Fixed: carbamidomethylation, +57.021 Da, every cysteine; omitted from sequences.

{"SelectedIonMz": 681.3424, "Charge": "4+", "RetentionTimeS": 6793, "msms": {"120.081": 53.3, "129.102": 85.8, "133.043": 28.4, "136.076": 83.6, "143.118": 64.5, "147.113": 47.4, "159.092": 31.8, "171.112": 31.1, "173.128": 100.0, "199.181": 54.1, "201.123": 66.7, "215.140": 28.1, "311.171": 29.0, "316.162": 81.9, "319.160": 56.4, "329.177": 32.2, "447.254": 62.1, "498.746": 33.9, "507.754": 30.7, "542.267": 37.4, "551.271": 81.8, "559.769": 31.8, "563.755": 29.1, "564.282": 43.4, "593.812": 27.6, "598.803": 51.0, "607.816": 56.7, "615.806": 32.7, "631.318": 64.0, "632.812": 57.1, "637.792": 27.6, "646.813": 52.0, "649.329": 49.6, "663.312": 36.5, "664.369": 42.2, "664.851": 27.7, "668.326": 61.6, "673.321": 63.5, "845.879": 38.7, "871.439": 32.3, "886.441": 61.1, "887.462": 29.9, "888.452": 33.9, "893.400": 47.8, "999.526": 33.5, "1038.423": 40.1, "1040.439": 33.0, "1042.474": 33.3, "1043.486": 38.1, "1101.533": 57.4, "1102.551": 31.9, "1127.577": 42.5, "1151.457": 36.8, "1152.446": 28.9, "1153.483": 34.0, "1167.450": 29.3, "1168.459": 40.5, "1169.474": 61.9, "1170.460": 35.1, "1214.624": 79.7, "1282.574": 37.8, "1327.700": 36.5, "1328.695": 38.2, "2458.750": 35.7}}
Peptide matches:
1. ISQLTRMGPTELLIEM(+15.99)EDW(+15.99)KGDK, probability 90%
Mods: oxidation on M16 and oxidation on W19
Chemical formula: C117H192N30O40S2
Backbone bonds with an ion: 13 of 22
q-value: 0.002
From protein: Fibrinogen beta chain (FGB, P02675)
Organism: Homo sapiens
Neutral mass: 2721.340 Da
Residues the ladder does not order: I1-S2, L4-G8, P9-E11, E17-D18, G21-D22
Ions assigned:
mz,ion
147.113,y1
319.160,y3
447.254,y4
649.329,y5
893.400,y7
1040.439,y8
1169.474,y9
1282.574,y10
201.123,b2
329.177,b3
887.462,b8
1214.624,b11
607.816,b11++
1327.700,b12
129.102,y1-H2O
631.318,y5-H2O
316.162,y5-H2O++
1151.457,y9-H2O
1152.446,y9-NH3
311.171,b3-H2O
598.803,b11-H2O++
173.128,a2
159.092,immonium W
1328.695,b12 13C

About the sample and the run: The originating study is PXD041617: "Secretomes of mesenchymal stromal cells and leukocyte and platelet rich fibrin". The sample originates from Homo sapiens. The study compares the secreted proteome of human bone marrow mesenchymal stromal cells with that of leukocyte- and platelet-rich fibrin, an established growth-factor therapy, in the context of wound healing and regeneration. Conditioned media from three donors per group were analysed by label-free quantitative proteomics, with an additional pooled sample per group. Experimental condition: material: L-PRF conditioned medium; extract: conditioned medium, 3 kDa ultrafiltration. The proteins were cleaved with trypsin. Mass spectrometer LTQ Orbitrap Elite, fragmentation HCD.